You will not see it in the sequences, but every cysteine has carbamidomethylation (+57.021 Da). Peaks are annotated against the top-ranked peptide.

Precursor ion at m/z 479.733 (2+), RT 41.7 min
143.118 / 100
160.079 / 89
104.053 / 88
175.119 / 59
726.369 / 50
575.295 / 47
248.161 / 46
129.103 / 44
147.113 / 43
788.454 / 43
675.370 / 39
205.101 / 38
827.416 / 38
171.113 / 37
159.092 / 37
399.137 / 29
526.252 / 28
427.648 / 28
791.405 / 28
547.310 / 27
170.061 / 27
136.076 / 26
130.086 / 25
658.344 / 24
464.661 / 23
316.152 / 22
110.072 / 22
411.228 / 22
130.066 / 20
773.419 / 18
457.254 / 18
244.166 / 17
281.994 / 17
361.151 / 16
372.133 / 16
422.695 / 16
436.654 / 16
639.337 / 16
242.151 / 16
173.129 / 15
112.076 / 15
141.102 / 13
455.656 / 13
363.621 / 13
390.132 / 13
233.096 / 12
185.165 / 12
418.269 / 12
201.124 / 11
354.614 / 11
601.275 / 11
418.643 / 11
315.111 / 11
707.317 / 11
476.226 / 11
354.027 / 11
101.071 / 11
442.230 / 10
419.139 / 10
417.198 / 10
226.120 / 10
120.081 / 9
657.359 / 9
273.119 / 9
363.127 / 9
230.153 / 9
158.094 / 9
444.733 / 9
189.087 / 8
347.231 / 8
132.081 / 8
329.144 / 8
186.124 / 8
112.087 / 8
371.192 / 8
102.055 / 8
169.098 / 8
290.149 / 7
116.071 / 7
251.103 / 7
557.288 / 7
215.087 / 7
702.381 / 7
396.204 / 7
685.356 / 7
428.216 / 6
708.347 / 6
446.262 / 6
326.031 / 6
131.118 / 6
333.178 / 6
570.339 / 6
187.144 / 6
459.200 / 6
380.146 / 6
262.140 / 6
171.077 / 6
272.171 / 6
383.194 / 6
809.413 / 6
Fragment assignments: 147.11: y_1; 248.16: y_2; 411.23: y_3; 526.25: y_4; 639.34: y_5; 726.37: y_6; 827.42: y_7; 233.10: b_2; 129.10: y_1-H2O; 130.09: y_1-NH3; 230.15: y_2-H2O; 809.41: y_7-H2O; 215.09: b_2-H2O; 205.10: a_2; 316.15: internal-SID; 380.15: internal-DYT; 417.20: internal-TSID; 104.05: imm M; 136.08: imm Y
Candidates, best first: {"MTSIDYTK": "high, 99%"}
Molecular formula: C41H67N9O15S; Theoretical neutral mass: 957.4477 Da; Share of listed intensity explained: 29%; Backbone bonds with an ion: 7 of 7; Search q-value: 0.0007; Source protein: DUF1907 domain-containing protein (101745847, A0A8R2QUA0); Residues: 27-34; Protein's organism: Bombyx mori; Observed mass: 957.451 Da
Further peaks fit a co-eluting peptide: WAQQLADK, 2+, precursor 480.25. Ions: 262.14: y_2; 333.18: y_3; 446.26: y_4; 702.38: y_6; 773.42: y_7

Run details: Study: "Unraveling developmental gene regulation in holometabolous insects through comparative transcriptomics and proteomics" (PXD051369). The sample was sourced from Bombyx mori. Developmental time course of the silkworm Bombyx mori covering egg, larval, pupal and adult stages, profiled by paired proteomics and 3' RNA-seq from the same whole-animal samples. Five pooled replicates per timepoint were measured by label-free single-shot proteomics to characterise stage-specific protein dynamics and compare them with transcripts and with Drosophila melanogaster. Sample conditions: material: whole animal; time: pupa, day 3 post-pupation; stage: pupa. Digested with trypsin. Instrument: Orbitrap Exploris 480 (fragmentation by HCD).